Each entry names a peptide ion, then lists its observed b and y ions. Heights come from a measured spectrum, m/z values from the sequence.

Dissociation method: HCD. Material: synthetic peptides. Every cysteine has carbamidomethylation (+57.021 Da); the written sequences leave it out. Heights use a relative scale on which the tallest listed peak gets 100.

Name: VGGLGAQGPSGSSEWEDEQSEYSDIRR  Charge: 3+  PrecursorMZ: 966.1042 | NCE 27
[
1) 1157.496	100 = y20^2
2) 1128.986	49 = y19^2
3) 1285.555	34 = y23^2
4) 1221.526	27 = y21^2
5) 1257.044	15 = y22^2
6) 214.119	14 = b3
7) 583.320	12 = b7
8) 455.261	10 = b6
9) 1036.943	8 = y17^2
10) 444.304	7 = y3
11) 327.203	6 = b4
12) 856.879	6 = y13^2
13) 640.341	5 = b8
14) 641.805	5 = y10^2
15) 1008.432	4 = y16^2
16) 1080.459	4 = y18^2
17) 1282.602	4 = y10
18) 175.119	3 = y1
19) 222.656	3 = y3^2
20) 384.224	3 = b5
21) 699.318	3 = y11^2
22) 964.917	3 = y15^2
23) 157.097	2 = b2
24) 405.217	2 = y6^2
25) 513.254	2 = y8^2
26) 577.283	2 = y9^2
27) 763.840	2 = y12^2
28) 921.400	2 = y14^2
29) 1399.118	2 = y26^2
30) 1370.634	1 = b15
]

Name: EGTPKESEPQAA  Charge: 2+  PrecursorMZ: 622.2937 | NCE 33
[
1) 858.384	100 = b8
2) 386.203	59 = y4
3) 161.092	50 = y2
4) 956.468	24 = y9
5) 288.119	21 = b3
6) 542.251	17 = b10^2
7) 187.071	16 = b2
8) 1083.495	16 = b10
9) 478.222	13 = b9^2
10) 729.341	13 = b7
11) 577.770	12 = b11^2
12) 955.437	10 = b9
]

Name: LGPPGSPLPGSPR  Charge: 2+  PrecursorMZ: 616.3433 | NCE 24
[
1) 531.291	100 = y11^2
2) 964.521	14 = y10
3) 559.801	11 = y12^2
4) 723.415	10 = y7
5) 513.278	7 = y5
6) 509.272	5 = b6
7) 719.409	3 = b8
8) 867.468	3 = y9
9) 268.166	2 = b3
10) 810.447	2 = y8
11) 482.764	1 = y10^2
]

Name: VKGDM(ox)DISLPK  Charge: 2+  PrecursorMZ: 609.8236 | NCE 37
[
1) 244.166	100 = y2
2) 147.113	21 = y1
3) 991.477	12 = y9
4) 357.250	9 = y3
5) 560.289	9 = y10^2
6) 444.282	8 = y4
7) 228.171	7 = b2
8) 557.366	6 = y5
9) 662.281	5 = b6
10) 862.398	5 = b8
11) 400.219	3 = b4
12) 975.482	3 = b9
13) 285.192	2 = b3
14) 672.393	2 = y6
15) 775.365	2 = b7
16) 819.428	2 = y7
17) 934.455	2 = y8
]

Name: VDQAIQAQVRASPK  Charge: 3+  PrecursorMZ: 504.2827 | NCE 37
[
1) 856.500	100 = y8
2) 984.559	87 = y9
3) 244.166	45 = y2
4) 785.463	42 = y7
5) 549.325	41 = y10^2
6) 492.783	39 = y9^2
7) 215.103	32 = b2
8) 1097.643	25 = y10
9) 428.754	24 = y8^2
10) 584.844	22 = y11^2
11) 147.113	20 = y1
12) 657.404	19 = y6
13) 343.161	16 = b3
14) 706.386	16 = y13^2
15) 558.336	13 = y5
16) 331.198	5 = y3
17) 402.235	5 = y4
18) 393.235	4 = y7^2
19) 414.198	3 = b4
]

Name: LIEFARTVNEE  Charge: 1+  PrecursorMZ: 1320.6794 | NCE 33
[
1) 965.469	100 = y8
2) 1173.626	64 = b10
3) 356.218	56 = b3
4) 227.175	39 = b2
5) 503.286	21 = b4
6) 1044.584	19 = b9
7) 818.400	18 = y7
8) 574.324	17 = b5
9) 747.363	17 = y6
10) 831.472	13 = b7
11) 391.146	10 = y3
12) 930.541	7 = b8
13) 1094.511	6 = y9
14) 591.262	4 = y5
15) 1207.595	4 = y10
]

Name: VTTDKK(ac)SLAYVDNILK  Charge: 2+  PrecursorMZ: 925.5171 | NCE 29
[
1) 1135.636	100 = y10
2) 1305.741	83 = y11
3) 715.398	65 = b6
4) 260.197	57 = y2
5) 717.422	56 = y12^2
6) 875.983	55 = y15^2
7) 147.113	32 = y1
8) 935.520	31 = y8
9) 701.419	26 = y6
10) 1149.615	24 = b10
11) 864.483	23 = y7
12) 915.515	22 = b8
13) 986.552	22 = b9
14) 487.324	21 = y4
15) 825.459	20 = y14^2
16) 602.351	19 = y5
17) 417.198	16 = b4
18) 201.123	14 = b2
]